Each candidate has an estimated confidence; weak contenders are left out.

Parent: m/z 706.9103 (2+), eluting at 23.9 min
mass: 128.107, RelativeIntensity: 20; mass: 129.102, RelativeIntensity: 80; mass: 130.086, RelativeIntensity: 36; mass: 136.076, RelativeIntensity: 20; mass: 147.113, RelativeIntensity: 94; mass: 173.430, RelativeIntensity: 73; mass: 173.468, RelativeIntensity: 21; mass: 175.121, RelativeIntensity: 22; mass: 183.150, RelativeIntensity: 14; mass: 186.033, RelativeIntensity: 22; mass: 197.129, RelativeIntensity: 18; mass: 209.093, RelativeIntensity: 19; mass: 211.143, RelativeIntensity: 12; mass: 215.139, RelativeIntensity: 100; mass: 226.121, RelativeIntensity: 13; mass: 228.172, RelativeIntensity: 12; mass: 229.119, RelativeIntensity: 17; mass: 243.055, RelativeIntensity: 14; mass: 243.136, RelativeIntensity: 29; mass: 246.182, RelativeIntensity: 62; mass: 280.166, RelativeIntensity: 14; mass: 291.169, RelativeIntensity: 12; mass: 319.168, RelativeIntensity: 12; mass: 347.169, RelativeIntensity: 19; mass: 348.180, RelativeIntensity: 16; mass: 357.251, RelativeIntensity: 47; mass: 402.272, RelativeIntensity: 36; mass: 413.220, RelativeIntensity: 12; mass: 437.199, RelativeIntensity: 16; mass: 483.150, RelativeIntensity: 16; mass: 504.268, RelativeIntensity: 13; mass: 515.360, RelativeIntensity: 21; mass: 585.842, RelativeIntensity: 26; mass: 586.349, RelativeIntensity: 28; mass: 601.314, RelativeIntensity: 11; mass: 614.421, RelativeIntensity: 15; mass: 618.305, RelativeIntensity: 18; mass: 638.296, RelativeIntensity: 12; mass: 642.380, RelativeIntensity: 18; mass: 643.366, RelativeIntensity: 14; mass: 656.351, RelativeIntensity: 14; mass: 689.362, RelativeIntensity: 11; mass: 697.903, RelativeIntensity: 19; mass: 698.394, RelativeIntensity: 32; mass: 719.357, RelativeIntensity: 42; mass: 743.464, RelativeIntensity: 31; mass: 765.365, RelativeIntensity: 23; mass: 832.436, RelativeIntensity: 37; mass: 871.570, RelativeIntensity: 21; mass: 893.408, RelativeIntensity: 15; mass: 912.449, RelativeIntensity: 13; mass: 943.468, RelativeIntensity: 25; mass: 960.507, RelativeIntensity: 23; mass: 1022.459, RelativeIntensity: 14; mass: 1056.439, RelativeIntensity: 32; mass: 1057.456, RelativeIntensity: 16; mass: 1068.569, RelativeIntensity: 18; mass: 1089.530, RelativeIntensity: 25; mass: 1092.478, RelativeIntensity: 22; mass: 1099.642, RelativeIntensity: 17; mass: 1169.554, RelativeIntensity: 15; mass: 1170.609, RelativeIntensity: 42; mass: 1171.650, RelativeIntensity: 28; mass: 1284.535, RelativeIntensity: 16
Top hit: EIANNKEVLGVVK
Posterior probability: 0.99
Mods: none
Elemental formula: C62H109N17O20
Theoretical neutral mass: 1411.8035 Da
Mass error: +1.8 ppm
Matched intensity: 43%
Bond coverage: 11 of 12
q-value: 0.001
From protein: Alanine racemase (alr, D5RC99)
Residues: 21-33
Order not fixed by the main ion series: none
Peak identities: y1-18 129.102 | y1-17 130.086 | y1 147.113 | a2 215.139 | y2-18 228.172 | b2 243.136 | y2 246.182 | y4 402.272 | y5 515.360 | y11^2 585.842 | y11^2 iso1 586.349 | y6 614.421 | y12^2 642.380 | p-18^2 697.903 | p-17^2 698.394 | y7 743.464 | y8 871.570 | b10 1068.569 | y10 1099.642
Apparently also in the isolation window: EPVEQLTNEEVK, charge 2, m/z 707.86; its peaks: y4 504.268 | y5 618.305 | y6 719.357 | y7 832.436

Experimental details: Sample source (organism): Fusobacterium nucleatum subsp. nucleatum ATCC 23726. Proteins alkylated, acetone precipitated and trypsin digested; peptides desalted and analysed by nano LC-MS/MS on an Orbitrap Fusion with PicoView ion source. Recorded for this sample: strain: ATCC 23726. Proteins were cut into peptides with trypsin. Acquisition: HCD on Orbitrap Fusion.